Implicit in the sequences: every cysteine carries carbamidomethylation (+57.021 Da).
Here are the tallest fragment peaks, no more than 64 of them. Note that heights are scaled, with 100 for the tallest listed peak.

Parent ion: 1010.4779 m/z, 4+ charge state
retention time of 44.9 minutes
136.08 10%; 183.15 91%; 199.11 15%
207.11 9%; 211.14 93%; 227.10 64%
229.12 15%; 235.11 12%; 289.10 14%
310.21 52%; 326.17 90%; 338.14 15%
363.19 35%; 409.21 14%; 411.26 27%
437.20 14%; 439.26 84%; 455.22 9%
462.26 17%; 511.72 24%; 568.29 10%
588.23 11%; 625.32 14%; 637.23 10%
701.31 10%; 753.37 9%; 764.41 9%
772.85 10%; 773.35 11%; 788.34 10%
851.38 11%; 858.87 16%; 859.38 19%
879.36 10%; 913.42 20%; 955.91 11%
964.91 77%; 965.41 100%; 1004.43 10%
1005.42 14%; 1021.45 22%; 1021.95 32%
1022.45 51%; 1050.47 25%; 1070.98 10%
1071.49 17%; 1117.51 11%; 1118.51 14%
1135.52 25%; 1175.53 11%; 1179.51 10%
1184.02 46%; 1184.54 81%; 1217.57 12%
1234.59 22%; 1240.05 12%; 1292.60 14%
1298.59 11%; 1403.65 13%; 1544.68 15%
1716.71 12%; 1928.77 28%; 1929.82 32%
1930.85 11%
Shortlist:
* YASICQQNGLVPIVEPEVLPDGDHDLEHCQYVSEK, near certain, 99%
Mods: only the fixed ones | Calculated monoisotopic mass: 4037.8775 Da | Precursor mass error: +1.2 ppm | Bond coverage: 20 of 34 | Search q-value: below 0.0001 | Protein match: Fructose-bisphosphate aldolase B (Aldob, Q91Y97) | Species: Mus musculus | Neutral mass: 4037.882 Da
Explained peaks: 965.41 is b8, 211.14 is int. PI, 183.15 is int. PI-28, 326.17 is int. VEP, 439.26 is int. PIVE, 964.91 is y16^2, 227.10 is int. EP, 310.21 is int. LVP, 1022.45 is b9, 1184.02 is y20^2, 363.19 is y3, 1021.95 is y17^2 M+1, 1050.47 is y8, 1135.52 is b10, 1021.45 is y17^2, 1234.59 is b11, 913.42 is y7, 859.38 is y14^2 M+1, 462.26 is y4, 858.87 is y14^2, 199.11 is int. EP-28, 1544.68 is y12, 229.12 is int. VE, 625.32 is y5, 1118.51 is b10-17, 1292.60 is y10, 1005.42 is b9-17, 289.10 is int. CQ, 1217.57 is b11-17, 235.11 is b2, 1240.05 is y21-17^2, 1716.71 is y14, 1175.53 is y20-17^2, 1117.51 is b10-18, 773.35 is y12^2 M+1, 955.91 is y16-18^2, 851.38 is b7, 1179.51 is y9, 1004.43 is b9-18, 772.85 is y12^2, 1070.98 is y18^2, 637.23 is int. PDGDHD, 136.08 is imm. Y, 207.11 is a2, 455.22 is int. VEPE, 753.37 is y6

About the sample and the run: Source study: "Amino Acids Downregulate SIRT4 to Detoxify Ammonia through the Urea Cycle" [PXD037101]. The sample material stems from Mus musculus. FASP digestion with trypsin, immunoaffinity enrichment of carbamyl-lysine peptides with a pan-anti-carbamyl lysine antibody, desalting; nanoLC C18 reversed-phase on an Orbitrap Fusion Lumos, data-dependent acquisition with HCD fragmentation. Recorded for this sample: material: liver; extract: carbamyl-lysine peptide immunoenrichment. The protease used was trypsin. For these measurements the instrument was Orbitrap Fusion Lumos and fragmentation was done by HCD.